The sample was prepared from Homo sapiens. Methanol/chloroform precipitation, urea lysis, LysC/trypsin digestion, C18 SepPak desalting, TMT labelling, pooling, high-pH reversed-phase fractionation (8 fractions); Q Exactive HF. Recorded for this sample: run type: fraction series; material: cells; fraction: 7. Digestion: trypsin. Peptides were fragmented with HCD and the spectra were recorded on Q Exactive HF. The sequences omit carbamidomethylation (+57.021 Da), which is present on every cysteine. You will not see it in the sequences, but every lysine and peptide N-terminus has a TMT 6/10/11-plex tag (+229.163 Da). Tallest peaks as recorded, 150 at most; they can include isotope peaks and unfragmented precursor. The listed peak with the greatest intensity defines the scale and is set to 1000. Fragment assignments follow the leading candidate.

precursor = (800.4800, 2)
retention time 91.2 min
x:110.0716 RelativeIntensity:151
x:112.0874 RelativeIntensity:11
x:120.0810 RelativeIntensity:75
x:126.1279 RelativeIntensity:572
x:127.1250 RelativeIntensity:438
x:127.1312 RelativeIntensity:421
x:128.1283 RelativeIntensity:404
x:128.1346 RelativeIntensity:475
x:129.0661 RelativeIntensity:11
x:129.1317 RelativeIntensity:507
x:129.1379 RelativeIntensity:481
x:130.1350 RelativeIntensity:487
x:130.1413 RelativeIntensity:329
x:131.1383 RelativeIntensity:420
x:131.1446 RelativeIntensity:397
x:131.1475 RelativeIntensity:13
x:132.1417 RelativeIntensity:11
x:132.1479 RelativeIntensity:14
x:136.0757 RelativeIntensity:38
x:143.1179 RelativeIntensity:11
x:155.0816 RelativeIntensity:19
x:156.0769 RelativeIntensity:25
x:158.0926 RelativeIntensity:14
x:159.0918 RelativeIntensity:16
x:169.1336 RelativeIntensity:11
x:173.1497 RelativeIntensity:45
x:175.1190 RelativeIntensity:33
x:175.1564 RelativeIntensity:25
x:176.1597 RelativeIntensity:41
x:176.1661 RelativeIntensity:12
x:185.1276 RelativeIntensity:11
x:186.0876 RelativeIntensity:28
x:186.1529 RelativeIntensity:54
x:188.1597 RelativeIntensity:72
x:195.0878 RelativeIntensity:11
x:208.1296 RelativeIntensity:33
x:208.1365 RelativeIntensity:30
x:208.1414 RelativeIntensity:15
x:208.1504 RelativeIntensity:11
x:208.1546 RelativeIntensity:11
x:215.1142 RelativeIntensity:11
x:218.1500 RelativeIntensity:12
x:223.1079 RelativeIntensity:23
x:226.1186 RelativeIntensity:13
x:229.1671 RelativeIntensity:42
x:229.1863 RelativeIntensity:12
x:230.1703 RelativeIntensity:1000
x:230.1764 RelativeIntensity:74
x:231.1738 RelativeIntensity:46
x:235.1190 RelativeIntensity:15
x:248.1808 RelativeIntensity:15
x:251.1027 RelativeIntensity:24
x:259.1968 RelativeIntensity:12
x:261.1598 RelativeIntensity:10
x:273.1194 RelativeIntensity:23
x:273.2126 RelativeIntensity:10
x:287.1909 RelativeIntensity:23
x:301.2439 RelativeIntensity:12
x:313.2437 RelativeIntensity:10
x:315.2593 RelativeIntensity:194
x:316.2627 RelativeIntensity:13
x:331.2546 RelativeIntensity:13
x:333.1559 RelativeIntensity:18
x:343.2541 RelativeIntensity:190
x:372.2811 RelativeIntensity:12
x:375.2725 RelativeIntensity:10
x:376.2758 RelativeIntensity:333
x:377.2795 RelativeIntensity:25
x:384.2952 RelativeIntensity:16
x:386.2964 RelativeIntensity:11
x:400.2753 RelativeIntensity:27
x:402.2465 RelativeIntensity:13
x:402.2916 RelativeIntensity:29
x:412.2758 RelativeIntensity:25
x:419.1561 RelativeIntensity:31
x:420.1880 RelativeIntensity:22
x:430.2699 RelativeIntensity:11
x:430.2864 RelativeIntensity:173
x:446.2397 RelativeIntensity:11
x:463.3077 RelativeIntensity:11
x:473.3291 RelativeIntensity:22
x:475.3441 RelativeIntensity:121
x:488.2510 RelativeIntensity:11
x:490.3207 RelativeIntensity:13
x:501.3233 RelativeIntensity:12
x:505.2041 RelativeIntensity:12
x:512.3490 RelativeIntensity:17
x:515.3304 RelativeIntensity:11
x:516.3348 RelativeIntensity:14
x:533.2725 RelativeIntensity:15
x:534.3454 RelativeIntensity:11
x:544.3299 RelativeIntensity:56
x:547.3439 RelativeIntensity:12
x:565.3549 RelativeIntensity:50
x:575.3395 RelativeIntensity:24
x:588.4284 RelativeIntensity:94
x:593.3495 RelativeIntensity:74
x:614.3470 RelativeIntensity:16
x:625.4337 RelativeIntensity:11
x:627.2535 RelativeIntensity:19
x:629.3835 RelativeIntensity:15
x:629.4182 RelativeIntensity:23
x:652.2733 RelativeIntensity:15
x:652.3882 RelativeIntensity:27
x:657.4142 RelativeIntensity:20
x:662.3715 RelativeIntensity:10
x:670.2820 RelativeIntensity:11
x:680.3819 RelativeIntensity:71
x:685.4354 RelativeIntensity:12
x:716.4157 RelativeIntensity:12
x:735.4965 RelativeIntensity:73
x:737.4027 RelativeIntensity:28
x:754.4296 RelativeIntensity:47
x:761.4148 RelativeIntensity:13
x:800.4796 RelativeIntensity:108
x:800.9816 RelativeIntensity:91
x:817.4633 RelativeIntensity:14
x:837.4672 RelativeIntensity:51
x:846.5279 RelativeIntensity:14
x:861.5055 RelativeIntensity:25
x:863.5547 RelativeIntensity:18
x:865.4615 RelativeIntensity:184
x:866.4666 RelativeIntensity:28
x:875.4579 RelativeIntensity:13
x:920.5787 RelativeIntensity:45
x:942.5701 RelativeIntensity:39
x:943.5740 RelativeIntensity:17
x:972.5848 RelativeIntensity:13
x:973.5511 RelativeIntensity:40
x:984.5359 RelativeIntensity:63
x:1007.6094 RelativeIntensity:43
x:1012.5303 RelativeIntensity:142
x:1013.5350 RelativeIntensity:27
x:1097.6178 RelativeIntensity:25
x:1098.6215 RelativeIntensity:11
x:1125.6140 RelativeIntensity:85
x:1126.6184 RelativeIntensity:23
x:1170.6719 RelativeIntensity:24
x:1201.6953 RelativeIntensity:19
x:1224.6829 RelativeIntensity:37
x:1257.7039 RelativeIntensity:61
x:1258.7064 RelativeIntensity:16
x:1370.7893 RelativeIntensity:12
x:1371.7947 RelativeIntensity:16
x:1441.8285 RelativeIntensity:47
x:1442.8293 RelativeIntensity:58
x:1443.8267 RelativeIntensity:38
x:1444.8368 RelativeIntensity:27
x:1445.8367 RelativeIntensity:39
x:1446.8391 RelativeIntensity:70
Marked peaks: whole tag (230.1703), tag reporter (126.1279), tag reporter (129.1317), tag reporter (130.1350), tag reporter (129.1379), tag reporter (128.1346), tag reporter (127.1250), tag reporter (127.1312), tag reporter (131.1383), tag reporter (128.1283), tag reporter (131.1446), y1 (376.2758), tag reporter (130.1413), a1 (315.2593), b1 (343.2541), b6 (865.4615), b2 (430.2864), b7 (1012.5303), y2 (475.3441), precursor^2 (800.4796), y3 (588.4284), precursor^2 iso1 (800.9816), b8 (1125.6140), immonium F (120.0810), b3 (593.3495), y4 (735.4965), b4 (680.3819), a7 (984.5359), y9 (1257.7039), a6 (837.4672), a3 (565.3549), whole tag iso1 (231.1738), y6 (920.5787), y7 (1007.6094), immonium Y (136.0757), b9 (1224.6829), a2 (402.2916), internal GQ (186.0876), b6 iso1 (866.4666), b5 (737.4027), a4 (652.3882), b7 iso1 (1013.5350), y1 iso1 (377.2795), b2-H2O (412.2758), a8 (1097.6178), y8 (1170.6719), b3-H2O (575.3395), internal SY (251.1027), internal SGQ (273.1194), b8 iso1 (1126.6184), internal SY-CO (223.1079), internal SGQF (420.1880), internal GQF (333.1559), y5 (863.5547), y9 iso1 (1258.7064), internal GQ-CO (158.0926), y5-NH3 (846.5279), tag reporter iso1 (132.1479), a1 iso1 (316.2627), tag reporter (131.1475), tag reporter iso1 (132.1417), a8 iso1 (1098.6215), internal GQFL (446.2397), b4-H2O (662.3715), internal FL (261.1598)
Top candidate: ISYSGQFLVK [0.99]
Monoisotopic mass: 1598.9438 Da | Precursor error: +1.0 ppm | Cleavages seen: 9 of 9 | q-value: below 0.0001 | Protein's organism: Homo sapiens | Observed mass: 1598.945 Da | Order taken from the database: none
Further peaks fit a co-eluting peptide: QQQFNVQALVAVGDHASK/3 at m/z 800.11, with y2 (463.3077), y3 (534.3454), b3 (614.3470), b4 (761.4148), b5 (875.4579)